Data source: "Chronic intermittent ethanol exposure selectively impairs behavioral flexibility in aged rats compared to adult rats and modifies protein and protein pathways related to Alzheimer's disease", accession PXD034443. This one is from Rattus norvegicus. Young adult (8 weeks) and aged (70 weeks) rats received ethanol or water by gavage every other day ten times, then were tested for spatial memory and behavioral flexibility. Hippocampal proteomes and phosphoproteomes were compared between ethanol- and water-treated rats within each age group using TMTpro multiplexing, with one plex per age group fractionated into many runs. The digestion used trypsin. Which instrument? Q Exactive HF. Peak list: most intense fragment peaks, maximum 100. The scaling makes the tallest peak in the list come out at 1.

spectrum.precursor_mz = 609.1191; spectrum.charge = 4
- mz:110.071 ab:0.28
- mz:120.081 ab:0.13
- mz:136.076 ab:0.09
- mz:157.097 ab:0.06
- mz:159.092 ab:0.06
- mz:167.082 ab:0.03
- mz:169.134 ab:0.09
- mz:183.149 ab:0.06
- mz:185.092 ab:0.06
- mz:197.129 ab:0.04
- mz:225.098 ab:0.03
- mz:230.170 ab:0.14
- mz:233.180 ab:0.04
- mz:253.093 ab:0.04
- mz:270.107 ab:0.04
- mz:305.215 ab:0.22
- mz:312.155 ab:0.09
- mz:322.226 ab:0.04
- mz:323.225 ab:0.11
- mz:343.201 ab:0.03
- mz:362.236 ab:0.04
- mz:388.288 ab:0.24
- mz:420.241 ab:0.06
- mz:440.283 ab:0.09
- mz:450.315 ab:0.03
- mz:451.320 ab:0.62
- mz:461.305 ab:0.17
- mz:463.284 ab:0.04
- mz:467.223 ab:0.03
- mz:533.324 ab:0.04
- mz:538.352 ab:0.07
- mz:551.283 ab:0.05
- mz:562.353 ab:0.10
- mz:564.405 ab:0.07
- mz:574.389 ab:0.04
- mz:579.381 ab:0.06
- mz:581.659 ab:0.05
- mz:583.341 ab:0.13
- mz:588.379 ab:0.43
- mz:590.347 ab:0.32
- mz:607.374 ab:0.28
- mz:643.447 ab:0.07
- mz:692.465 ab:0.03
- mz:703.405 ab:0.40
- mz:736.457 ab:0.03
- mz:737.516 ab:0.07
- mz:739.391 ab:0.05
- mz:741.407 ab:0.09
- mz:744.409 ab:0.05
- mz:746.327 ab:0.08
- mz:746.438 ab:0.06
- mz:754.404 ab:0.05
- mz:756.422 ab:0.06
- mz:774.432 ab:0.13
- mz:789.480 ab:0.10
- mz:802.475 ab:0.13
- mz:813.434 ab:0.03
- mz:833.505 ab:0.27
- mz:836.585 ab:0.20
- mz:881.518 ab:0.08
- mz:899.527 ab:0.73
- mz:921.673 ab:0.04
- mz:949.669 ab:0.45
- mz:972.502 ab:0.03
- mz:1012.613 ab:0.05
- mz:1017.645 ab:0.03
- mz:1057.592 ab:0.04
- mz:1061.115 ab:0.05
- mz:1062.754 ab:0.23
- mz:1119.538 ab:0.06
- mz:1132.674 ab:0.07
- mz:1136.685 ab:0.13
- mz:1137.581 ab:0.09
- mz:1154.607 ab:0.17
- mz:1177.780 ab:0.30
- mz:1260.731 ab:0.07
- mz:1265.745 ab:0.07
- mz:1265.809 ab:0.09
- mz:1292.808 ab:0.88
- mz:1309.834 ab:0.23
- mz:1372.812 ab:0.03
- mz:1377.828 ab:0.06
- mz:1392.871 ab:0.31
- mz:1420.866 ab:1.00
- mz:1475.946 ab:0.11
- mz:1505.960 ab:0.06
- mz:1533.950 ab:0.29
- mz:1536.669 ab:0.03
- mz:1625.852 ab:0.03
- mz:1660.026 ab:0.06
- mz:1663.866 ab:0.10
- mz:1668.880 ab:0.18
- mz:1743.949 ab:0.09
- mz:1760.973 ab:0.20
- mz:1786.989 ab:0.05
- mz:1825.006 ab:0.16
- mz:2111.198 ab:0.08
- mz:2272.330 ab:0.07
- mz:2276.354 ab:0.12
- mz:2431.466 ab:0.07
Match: [TMTpro]-GVEPSPSPIK[TMTpro]PGDIK[TMTpro]
Assignment confidence: 0.99
Elemental formula: C92[13C]21H188N20[15N]6O31; Calculated mass: 2432.4460 Da; Backbone bonds with an ion: 10 of 14; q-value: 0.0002; Protein: Ubiquitin recognition factor in ER-associated degradation protein 1 (Ufd1, Q9ES53); Taxon: Rattus norvegicus; Neutral mass: 2432.447 Da
Annotation:
mz,ion
305.22,intact tag
362.24,b1
451.32,y1
461.31,b2
562.35,a3
564.41,y2
590.35,b3
736.46,y4
746.44,a5
756.42,b5-H2O
774.43,b5
833.51,y5
1265.81,y6
1475.95,y8
1660.03,y10